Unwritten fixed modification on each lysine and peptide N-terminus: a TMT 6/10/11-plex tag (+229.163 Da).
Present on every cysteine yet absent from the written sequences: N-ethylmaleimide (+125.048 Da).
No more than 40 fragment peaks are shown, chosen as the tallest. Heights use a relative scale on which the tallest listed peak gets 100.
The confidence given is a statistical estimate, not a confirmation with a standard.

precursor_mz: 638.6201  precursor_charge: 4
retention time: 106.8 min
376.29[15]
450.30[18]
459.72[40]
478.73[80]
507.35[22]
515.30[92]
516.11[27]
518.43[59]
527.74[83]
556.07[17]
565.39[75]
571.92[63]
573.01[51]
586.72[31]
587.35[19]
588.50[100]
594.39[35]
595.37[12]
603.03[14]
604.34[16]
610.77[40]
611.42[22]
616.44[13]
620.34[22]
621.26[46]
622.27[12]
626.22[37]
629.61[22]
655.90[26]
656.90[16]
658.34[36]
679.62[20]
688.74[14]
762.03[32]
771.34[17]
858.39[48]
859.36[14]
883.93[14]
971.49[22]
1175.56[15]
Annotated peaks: 478.73 -> b(9)(3+), 515.30 -> b(5)(2+), 527.74 -> b(10)(3+), 565.39 -> b(11)(3+), 571.92 -> b(6)(2+), 587.35 -> y(4) or b(1), 588.50 -> y(10)(2+), 594.39 -> b(12)(3+), 620.34 -> b(7)(2+), 655.90 -> y(17)(3+) or b(14)(3+), 658.34 -> y(5), 679.62 -> b(15)(3+), 688.74 -> b(8)(2+), 762.03 -> y(13)(2+), 771.34 -> y(6), 858.39 -> y(7), 859.36 -> y(7) isotope, 883.93 -> y(15)(2+), 971.49 -> y(8), 1175.56 -> y(10)
Possible peptides: {"KVVEDLPHGFLSLAALCR": "high, 99%"}
Mods: only the fixed ones
Molecular formula: C111[13C]8H193N27[15N]2O30S
Monoisotopic mass: 2550.4398 Da
Precursor mass error: +4.5 ppm
Intensity explained: 61%
Bonds covered: 11 of 17
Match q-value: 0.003
Organism: Mus musculus
Order taken from the database: K1-V3, E4-D5, L16-R18

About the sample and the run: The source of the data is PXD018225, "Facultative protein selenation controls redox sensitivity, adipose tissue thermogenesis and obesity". Taxonomy: Mus musculus. The digesting enzyme was trypsin. The peptide ions were fragmented by CID; the mass spectrometer was LTQ Orbitrap Velos. Low-resolution MS/MS; allow 0.5 m/z on fragment masses.